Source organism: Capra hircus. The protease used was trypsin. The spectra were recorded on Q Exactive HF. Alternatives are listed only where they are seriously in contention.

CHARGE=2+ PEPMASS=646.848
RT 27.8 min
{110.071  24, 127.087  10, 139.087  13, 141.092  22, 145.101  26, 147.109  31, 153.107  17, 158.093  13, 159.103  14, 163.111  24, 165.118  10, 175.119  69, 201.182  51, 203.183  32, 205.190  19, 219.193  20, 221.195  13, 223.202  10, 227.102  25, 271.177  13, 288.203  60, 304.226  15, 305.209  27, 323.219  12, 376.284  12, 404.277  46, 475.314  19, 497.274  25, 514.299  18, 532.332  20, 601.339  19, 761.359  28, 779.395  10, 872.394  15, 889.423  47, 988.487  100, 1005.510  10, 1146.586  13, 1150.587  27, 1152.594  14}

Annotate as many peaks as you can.
175.119 (y(1) +R), 288.203 (y(2) +L), 514.299 (y(4) +PE), 601.339 (y(5) +S), 761.359 (y(6) +C[Carbamidomethyl]), 889.423 (y(7) +Q), 404.277 (b(1) +[iTRAQ8plex]-V), 532.332 (b(2) +Q), 779.395 (b(4) +C[Carbamidomethyl]S), 1005.510 (b(6) +PE), 158.093 (y(1)-NH3), 271.177 (y(2)-NH3), 497.274 (y(4)-NH3), 872.394 (y(7)-NH3), 988.487 (b(6)-NH3), 376.284 (a(1)), 227.102 (internal-PE)

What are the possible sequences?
{"[iTRAQ8plex]-VQC[Carbamidomethyl]SPELR": 0.99}

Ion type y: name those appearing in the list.
y1, y2, y4, y5, y6 and y7.

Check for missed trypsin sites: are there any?
No site was missed.